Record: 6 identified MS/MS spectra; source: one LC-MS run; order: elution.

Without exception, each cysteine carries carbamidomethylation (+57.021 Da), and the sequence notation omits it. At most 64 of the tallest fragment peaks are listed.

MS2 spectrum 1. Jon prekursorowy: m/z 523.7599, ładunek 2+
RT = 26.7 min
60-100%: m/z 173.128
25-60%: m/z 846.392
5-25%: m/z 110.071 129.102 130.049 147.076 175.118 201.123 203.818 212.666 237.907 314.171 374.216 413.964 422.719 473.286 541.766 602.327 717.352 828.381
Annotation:
y1: 175.118
y3: 374.216
y4: 473.286
y5: 602.327
y6: 717.352
y7: 846.392
b2: 201.123
y7-H2O: 828.381
a2: 173.128
Putative peptide: TVEDEVAQR 99%
Molecular formula: C42H71N13O18
Error: +1.2 ppm
Explained intensity: 74%
Species: Acinetobacter junii
Order not shown by the fragments: T1-V2, A7-Q8

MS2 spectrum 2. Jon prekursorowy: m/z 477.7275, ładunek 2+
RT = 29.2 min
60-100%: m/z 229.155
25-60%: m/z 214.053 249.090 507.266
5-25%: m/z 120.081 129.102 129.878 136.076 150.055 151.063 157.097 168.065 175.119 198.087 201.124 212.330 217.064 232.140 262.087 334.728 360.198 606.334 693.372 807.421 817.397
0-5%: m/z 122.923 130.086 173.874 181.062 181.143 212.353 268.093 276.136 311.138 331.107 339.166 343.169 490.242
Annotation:
y1: 175.119
y2: 232.140
y3: 360.198
y4: 507.266
y5: 606.334
y6: 693.372
y7: 807.421
b2: 262.087
y3-NH3: 343.169
y4-NH3: 490.242
b2-CH4SO: 198.087
b3-H2O: 331.107
imm(F): 120.081
Putative peptide: M[+15.9949]NSVFQGR 99%
Molecular formula: C39H63N13O13S
Error: +1.6 ppm
Explained intensity: 34%
Species: Enterococcus faecalis
Order not shown by the fragments: none

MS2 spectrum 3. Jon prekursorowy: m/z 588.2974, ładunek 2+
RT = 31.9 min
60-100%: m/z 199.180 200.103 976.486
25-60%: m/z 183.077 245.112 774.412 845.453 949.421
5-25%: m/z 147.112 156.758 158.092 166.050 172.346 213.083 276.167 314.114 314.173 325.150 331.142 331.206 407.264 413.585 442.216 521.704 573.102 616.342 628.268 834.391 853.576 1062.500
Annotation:
y3: 331.206
y6: 616.342
y8: 774.412
y9: 845.453
y10: 976.486
b2: 200.103
b3: 331.142
y1-NH3: 158.092
b2-NH3: 183.077
b3-NH3: 314.114
Putative peptide: AQMAGTGVEVGR 90%
Molecular formula: C47H82N16O17S
Error: +3.2 ppm
Explained intensity: 50%
Order not shown by the fragments: A1-Q2, G5-T6, G7-E9, V10-R12

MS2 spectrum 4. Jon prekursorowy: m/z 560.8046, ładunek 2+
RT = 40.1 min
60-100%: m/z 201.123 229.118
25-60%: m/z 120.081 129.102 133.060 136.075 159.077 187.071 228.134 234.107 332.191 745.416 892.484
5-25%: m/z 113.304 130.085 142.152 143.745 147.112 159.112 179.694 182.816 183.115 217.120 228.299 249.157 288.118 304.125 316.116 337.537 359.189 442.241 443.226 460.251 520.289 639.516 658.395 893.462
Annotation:
y1: 147.112
y3: 332.191
y4: 460.251
y6: 658.395
y7: 745.416
y8: 892.484
b2: 229.118
y1-H2O: 129.102
y1-NH3: 130.085
y4-H2O: 442.241
y4-NH3: 443.226
a2: 201.123
internal-VQ: 228.134
imm(F): 120.081
Putative peptide: VEFSVVQGQK 99%
Molecular formula: C50H81N13O16
Error: +2.0 ppm
Explained intensity: 52%
Species: Acinetobacter junii
Order not shown by the fragments: V1-E2, G8-Q9

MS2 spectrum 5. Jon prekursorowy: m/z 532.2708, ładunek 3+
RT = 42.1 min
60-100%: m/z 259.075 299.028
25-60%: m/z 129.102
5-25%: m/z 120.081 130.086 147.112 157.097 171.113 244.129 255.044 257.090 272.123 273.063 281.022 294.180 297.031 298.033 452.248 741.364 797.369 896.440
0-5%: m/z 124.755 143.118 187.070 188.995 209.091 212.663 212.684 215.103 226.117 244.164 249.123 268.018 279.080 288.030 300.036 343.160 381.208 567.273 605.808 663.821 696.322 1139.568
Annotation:
y1: 147.112
y2: 294.180
y3: 381.208
y4: 452.248
y5: 567.273
y6: 696.322
y7: 797.369
y8: 896.440
y10: 1139.568
y11 2+: 605.808
y14 2+: 741.364
b2: 171.113
y1-H2O: 129.102
y1-NH3: 130.086
a2: 143.118
internal-GVD: 272.123
internal-GVDA: 343.160
imm(F): 120.081
Putative peptide: LGVDADKVTEDASFK 99%
Molecular formula: C69H111N17O26
Error: +1.2 ppm
Explained intensity: 34%
Species: Staphylococcus aureus
Order not shown by the fragments: V3-D4, D6-K7

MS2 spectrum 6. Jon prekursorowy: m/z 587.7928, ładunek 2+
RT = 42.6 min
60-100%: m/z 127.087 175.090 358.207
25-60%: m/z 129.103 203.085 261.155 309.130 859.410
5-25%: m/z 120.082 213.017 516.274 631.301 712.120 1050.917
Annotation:
y2: 261.155
y3: 358.207
y5: 516.274
y6: 631.301
y8: 859.410
b2: 203.085
y1-H2O: 129.103
a2: 175.090
Putative peptide: AMIDLDGTPNK 99%
Molecular formula: C49H83N13O18S
Error: +0.9 ppm
Explained intensity: 59%
Species: Enterococcus faecalis
Order not shown by the fragments: A1-M2, D4-L5, G7-T8, N10-K11

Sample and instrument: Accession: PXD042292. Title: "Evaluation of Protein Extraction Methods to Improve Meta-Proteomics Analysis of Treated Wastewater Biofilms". Proteins were cut into peptides with trypsin. Spectra were acquired on Q Exactive HF.